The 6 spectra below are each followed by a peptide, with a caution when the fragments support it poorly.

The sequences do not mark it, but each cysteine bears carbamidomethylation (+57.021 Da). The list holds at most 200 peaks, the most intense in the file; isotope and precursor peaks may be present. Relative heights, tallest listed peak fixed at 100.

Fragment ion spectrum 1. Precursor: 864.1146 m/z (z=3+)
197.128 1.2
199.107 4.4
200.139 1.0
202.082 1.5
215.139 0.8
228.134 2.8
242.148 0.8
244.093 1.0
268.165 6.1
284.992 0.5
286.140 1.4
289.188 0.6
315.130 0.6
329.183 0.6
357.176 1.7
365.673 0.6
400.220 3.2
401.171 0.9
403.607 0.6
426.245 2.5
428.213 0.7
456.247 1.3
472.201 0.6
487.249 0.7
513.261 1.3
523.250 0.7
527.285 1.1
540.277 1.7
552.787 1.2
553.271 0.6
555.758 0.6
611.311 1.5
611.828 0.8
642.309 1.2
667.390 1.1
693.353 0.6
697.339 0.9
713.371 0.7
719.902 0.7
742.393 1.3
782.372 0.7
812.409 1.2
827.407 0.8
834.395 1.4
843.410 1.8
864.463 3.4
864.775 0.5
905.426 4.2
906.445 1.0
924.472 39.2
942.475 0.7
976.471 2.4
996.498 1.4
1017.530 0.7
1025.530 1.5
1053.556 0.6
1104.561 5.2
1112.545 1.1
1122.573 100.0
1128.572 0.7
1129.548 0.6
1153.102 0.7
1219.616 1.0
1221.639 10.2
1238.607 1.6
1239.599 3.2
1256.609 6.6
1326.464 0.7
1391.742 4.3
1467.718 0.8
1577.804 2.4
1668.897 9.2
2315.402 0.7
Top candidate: ATLNSAGLDVADAGLVPTPCLQHAAK 0.90
Peak labels:
m/z 289.188: y3 +AAK
m/z 426.245: y4 +H
m/z 667.390: y6 +LQ
m/z 827.407: y7 +C
m/z 924.472: y8 +P
m/z 1025.530: y9 +T
m/z 513.261: y9++
m/z 1122.573: y10 +P
m/z 1221.639: y11 +V
m/z 1391.742: y13 +GL
m/z 1577.804: y15 +DA
m/z 400.220: b4
m/z 487.249: b5 +S
m/z 843.410: b9
m/z 942.475: b10 +V
m/z 1256.609: b14
m/z 200.139: y2-H2O
m/z 1104.561: y10-H2O
m/z 552.787: y10-H2O++
m/z 553.271: y10-NH3++
m/z 268.165: b3-H2O
m/z 540.277: b6-H2O
m/z 996.498: b11-NH3
m/z 1238.607: b14-H2O
m/z 1239.599: b14-NH3
m/z 197.128: internal VP
m/z 199.107: internal PT
m/z 202.082: internal NS
m/z 215.139: internal TL
m/z 228.134: internal LN
m/z 242.148: internal LQ
m/z 244.093: internal DAG
m/z 286.140: internal GLD
m/z 315.130: internal ADAG
m/z 329.183: internal TLN
m/z 357.176: internal AGLD

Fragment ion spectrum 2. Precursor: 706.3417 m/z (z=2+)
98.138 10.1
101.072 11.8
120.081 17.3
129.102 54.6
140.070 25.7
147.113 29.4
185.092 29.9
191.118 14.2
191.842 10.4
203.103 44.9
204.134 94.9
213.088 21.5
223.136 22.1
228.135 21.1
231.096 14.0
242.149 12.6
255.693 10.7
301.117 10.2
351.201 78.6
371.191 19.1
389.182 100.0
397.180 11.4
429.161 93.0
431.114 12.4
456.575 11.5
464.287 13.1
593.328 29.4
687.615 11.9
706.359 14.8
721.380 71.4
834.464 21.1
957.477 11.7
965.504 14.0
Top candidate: ETTDMLQEIFGK 0.99
Peak labels:
m/z 147.113: y1 +K
m/z 204.134: y2 +G
m/z 351.201: y3 +F
m/z 464.287: y4 +I
m/z 593.328: y5 +E
m/z 721.380: y6 +Q
m/z 834.464: y7 +L
m/z 965.504: y8 +M
m/z 231.096: b2 +ET
m/z 129.102: y1-H2O
m/z 213.088: b2-H2O
m/z 429.161: b4-H2O
m/z 203.103: a2
m/z 242.149: internal LQ
m/z 371.191: internal LQE
m/z 101.072: imm. Q
m/z 120.081: imm. F

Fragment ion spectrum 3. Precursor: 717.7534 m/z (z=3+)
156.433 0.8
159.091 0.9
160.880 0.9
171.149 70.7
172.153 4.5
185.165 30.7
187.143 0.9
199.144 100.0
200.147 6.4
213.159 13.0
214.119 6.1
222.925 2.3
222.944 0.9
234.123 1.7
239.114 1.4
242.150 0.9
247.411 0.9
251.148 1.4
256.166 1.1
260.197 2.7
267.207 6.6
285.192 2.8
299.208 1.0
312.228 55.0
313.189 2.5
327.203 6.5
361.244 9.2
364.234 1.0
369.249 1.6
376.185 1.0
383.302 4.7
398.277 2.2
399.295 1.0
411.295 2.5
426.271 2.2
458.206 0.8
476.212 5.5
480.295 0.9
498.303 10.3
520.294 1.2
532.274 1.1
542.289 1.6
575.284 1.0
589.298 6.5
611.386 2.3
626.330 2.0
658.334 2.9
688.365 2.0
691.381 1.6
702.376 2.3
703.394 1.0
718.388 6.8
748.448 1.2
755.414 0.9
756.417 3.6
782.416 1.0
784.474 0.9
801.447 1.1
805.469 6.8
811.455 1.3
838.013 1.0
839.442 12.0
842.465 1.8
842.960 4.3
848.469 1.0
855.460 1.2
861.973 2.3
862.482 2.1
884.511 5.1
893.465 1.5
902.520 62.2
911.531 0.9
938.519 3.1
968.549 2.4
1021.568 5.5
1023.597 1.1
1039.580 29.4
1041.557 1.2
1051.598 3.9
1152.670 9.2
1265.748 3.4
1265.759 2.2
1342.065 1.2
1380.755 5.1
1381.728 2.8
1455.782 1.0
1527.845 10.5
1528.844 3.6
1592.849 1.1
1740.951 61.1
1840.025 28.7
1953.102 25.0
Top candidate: VVLVGGVFDLIHPGHIHTLK 0.99
Peak labels:
m/z 260.197: y2 +LK
m/z 361.244: y3 +T
m/z 498.303: y4 +H
m/z 611.386: y5 +I
m/z 748.448: y6 +H
m/z 805.469: y7 +G
m/z 902.520: y8 +P
m/z 1039.580: y9 +H
m/z 520.294: y9++
m/z 1152.670: y10 +I
m/z 1265.748: y11 +L
m/z 1527.845: y13 +FD
m/z 842.465: y15++ +GV
m/z 1740.951: y16 +G
m/z 1840.025: y17 +V
m/z 1953.102: y18 +L
m/z 199.144: b2 +VV
m/z 312.228: b3 +L
m/z 411.295: b4 +V
m/z 480.295: y4-H2O
m/z 884.511: y8-H2O
m/z 1021.568: y9-H2O
m/z 755.414: y13-H2O++
m/z 861.973: y16-H2O++
m/z 968.549: y18-NH3++
m/z 171.149: a2
m/z 383.302: a4
m/z 185.165: internal VL-CO
m/z 213.159: internal VL
m/z 214.119: internal VGG
m/z 239.114: internal HT
m/z 251.148: internal IH
m/z 313.189: internal VGGV
m/z 327.203: internal LVGG
m/z 364.234: internal LIH
m/z 369.249: internal VLVG
m/z 376.185: internal FDL
m/z 172.153: a2 isotope
m/z 200.147: b2 isotope
m/z 862.482: y16-H2O++ isotope
m/z 1528.844: y13 isotope

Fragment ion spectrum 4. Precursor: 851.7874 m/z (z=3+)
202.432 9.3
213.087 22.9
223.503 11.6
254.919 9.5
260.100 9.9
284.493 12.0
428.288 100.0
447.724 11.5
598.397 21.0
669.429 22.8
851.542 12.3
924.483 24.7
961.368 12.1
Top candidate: QFIYTSALPDYLCAAAVAAVPLAK 0.60
Peak labels:
m/z 428.288: y4
m/z 598.397: y6 +AV
m/z 669.429: y7 +A
m/z 924.483: b8
m/z 213.087: internal PD

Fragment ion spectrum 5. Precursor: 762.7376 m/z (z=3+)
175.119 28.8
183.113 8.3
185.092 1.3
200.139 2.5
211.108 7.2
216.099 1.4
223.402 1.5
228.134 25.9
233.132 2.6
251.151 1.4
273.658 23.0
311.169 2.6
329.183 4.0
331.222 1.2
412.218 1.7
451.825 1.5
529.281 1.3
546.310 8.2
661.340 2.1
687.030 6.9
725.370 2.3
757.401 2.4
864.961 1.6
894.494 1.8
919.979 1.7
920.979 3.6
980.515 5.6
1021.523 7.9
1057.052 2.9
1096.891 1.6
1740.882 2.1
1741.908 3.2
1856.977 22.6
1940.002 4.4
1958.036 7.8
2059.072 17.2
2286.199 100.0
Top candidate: LNTTGAASIRPGEMLIDSAGRR 0.90
Peak labels:
m/z 175.119: y1 +R
m/z 331.222: y2 +R
m/z 546.310: y5 +SAG
m/z 273.658: y5++
m/z 661.340: y6 +D
m/z 864.961: y16++
m/z 1856.977: y18 +GA
m/z 1958.036: y19 +T
m/z 2059.072: y20 +T
m/z 687.030: y20+++
m/z 228.134: b2 +LN
m/z 329.183: b3 +T
m/z 1740.882: b17
m/z 529.281: y5-NH3
m/z 757.401: y7-NH3
m/z 919.979: y18-H2O++
m/z 1940.002: y19-H2O
m/z 1021.523: y20-NH3++
m/z 211.108: b2-NH3
m/z 311.169: b3-H2O
m/z 412.218: b4-H2O
m/z 200.139: a2
m/z 2286.199: prec
m/z 216.099: internal NT

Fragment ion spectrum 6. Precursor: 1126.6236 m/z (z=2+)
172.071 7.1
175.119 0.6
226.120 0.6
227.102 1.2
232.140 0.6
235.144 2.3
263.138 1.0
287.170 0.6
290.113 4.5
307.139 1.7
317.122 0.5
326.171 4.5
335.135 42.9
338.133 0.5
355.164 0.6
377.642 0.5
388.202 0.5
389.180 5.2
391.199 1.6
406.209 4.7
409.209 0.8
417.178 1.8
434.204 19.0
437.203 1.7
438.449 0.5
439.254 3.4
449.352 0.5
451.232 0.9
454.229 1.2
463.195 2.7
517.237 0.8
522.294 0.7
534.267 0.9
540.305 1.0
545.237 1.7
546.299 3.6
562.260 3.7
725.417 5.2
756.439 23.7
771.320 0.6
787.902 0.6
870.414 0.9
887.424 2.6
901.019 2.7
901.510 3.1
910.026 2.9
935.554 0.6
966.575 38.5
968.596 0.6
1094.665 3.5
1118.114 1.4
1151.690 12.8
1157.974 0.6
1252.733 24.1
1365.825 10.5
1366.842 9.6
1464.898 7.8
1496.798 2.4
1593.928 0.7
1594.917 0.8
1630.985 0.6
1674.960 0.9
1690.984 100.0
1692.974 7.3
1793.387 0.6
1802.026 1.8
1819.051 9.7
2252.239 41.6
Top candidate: GNYVQPEVITGKPIPIGGSLGR 0.99
Peak labels:
m/z 175.119: y1 +R
m/z 232.140: y2 +G
m/z 546.299: y6
m/z 756.439: y8 +PI
m/z 966.575: y10 +PI
m/z 1094.665: y11 +K
m/z 1151.690: y12 +G
m/z 1252.733: y13 +T
m/z 1365.825: y14 +I
m/z 1464.898: y15 +V
m/z 1593.928: y16 +E
m/z 1690.984: y17 +P
m/z 1819.051: y18 +Q
m/z 910.026: y18++
m/z 172.071: b2 +GN
m/z 335.135: b3 +Y
m/z 434.204: b4 +V
m/z 562.260: b5 +Q
m/z 887.424: b8 +PEV
m/z 1496.798: b14
m/z 1802.026: y18-NH3
m/z 901.019: y18-H2O++
m/z 317.122: b3-H2O
m/z 417.178: b4-NH3
m/z 545.237: b5-NH3
m/z 771.320: b7-NH3
m/z 870.414: b8-NH3
m/z 307.139: a3
m/z 406.209: a4
m/z 534.267: a5
m/z 1118.114: prec-NH3++
m/z 2252.239: prec
m/z 226.120: internal QP
m/z 227.102: internal PE
m/z 235.144: internal YV-CO
m/z 263.138: internal YV
m/z 287.170: internal TGK
m/z 326.171: internal PEV
m/z 355.164: internal QPE
m/z 391.199: internal YVQ
m/z 439.254: internal PEVI
m/z 454.229: internal VQPE
m/z 540.305: internal PEVIT

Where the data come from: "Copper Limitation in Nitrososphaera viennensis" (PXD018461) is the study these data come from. The sample material stems from Nitrososphaera viennensis EN76. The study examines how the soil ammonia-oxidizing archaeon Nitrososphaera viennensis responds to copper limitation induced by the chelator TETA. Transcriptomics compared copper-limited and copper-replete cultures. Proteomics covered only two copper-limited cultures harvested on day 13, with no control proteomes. Proteolysis: trypsin. Acquisition was done on Q Exactive Plus. The software merged each recognised isotope cluster into one peak at charge 1.